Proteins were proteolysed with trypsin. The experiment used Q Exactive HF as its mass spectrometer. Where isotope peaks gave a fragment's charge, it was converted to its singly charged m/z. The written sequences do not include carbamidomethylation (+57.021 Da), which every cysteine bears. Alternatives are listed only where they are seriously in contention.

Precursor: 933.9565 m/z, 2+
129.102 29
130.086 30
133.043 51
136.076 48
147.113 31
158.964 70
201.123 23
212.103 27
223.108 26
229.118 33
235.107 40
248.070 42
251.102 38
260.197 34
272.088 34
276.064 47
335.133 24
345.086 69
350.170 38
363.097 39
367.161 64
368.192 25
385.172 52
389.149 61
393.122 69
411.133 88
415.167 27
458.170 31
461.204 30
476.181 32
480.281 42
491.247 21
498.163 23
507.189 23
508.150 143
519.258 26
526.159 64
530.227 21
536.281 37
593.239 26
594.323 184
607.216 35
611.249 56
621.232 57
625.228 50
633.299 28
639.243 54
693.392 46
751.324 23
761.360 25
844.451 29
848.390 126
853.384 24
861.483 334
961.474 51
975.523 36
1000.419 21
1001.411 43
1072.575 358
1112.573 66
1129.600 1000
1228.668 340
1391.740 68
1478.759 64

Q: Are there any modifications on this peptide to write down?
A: No modification to report.

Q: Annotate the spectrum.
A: y1 at 147.11, y2 at 260.20, y4 at 480.28, y5 at 594.32, y6 at 693.39, y8 at 861.48, y9 at 975.52, y10 at 1072.58, y11 at 1129.60, y12 at 1228.67, y13 at 1391.74, y14 at 1478.76, b2 at 229.12, b3 at 389.15, b4 at 476.18, b5 at 639.24, y1-H2O at 129.10, y1-NH3 at 130.09, y8-NH3 at 844.45, y11-NH3 at 1112.57, b4-H2O at 458.17, b5-H2O at 621.23, a2 at 201.12, a5 at 611.25, internal PN at 212.10, internal SY-CO at 223.11, internal CS at 248.07, internal SY at 251.10, internal DC at 276.06, internal NGY at 335.13, internal DCS-H2O at 345.09, internal SYV at 350.17, internal DCS at 363.10, internal VGPN at 368.19, internal CSY-H2O at 393.12, internal CSY at 411.13, internal DCSY at 526.16, immonium C(cam) at 133.04, immonium Y at 136.08

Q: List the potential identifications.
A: IDCSYVGPNPAVNGYLK
Confidence: 99%